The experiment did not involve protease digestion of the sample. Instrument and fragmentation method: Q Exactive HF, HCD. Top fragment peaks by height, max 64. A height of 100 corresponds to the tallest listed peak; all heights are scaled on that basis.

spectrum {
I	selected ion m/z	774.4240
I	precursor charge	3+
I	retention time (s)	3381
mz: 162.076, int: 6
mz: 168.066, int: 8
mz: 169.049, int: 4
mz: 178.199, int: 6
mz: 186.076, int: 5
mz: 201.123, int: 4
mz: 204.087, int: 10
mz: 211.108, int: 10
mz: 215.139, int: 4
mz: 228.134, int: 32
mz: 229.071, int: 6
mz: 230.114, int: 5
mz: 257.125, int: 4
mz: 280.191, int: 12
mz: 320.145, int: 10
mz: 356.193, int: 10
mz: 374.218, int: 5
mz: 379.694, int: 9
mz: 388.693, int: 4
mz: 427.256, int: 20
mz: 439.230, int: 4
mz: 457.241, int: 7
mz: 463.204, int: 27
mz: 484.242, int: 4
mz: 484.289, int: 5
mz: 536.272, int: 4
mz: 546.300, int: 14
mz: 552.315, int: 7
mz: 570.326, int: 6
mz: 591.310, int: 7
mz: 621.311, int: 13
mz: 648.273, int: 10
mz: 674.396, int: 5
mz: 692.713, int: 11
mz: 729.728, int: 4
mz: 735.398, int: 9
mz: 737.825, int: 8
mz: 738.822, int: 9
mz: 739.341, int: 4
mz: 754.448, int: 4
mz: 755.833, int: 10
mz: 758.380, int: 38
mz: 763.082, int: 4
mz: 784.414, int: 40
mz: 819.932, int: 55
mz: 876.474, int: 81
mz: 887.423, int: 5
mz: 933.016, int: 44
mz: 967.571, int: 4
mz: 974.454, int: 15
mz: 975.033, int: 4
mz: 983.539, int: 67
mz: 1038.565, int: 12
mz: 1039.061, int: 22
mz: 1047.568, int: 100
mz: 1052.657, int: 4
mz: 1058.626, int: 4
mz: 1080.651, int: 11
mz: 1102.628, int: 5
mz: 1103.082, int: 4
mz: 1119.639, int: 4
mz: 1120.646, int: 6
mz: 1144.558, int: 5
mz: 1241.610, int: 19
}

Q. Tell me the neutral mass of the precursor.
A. 2320.250 Da, from (m/z − 1.00728) × 3.

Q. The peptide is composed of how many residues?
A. A total of 22 residues.

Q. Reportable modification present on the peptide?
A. None.

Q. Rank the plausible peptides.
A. VQQTLLAGRIPGLSEPDSNGLR (prob. 0.99)

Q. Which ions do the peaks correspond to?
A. y20^2 at 1047.568, y17^2 at 876.474, y19^2 at 983.539, y16^2 at 819.932, y18^2 at 933.016, y15^2 at 784.414, y7 at 758.380, b2 at 228.134, y20-NH3^2 at 1039.061, y12 at 1241.610, y9 at 974.454, y5 at 546.300, y12^2 at 621.311, y20-H2O^2 at 1038.565, b10 at 1080.651, b3 at 356.193, b2-NH3 at 211.108, y7^2 at 379.694, b4 at 457.241, b5-H2O at 552.315, b5 at 570.326, b9^2 at 484.289, y11 at 1144.558, internal QT at 230.114, y8 at 887.423, internal TL at 215.139, b9 at 967.571, b4-H2O at 439.230, y21-NH3^2 at 1103.082, internal QQ at 257.125, a10 at 1052.657, y19-NH3^2 at 975.033, internal LS at 201.123, internal PGLSE at 484.242, b7 at 754.448

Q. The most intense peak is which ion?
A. Ion y20^2 is the peak at m/z 1047.568: the last 20 residues (QTLLAGRIPGLSEPDSNGLR), charge 2+.

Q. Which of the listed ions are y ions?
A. y5, y7, y8, y9, y11, y12, y15, y16, y17, y18, y19 and y20.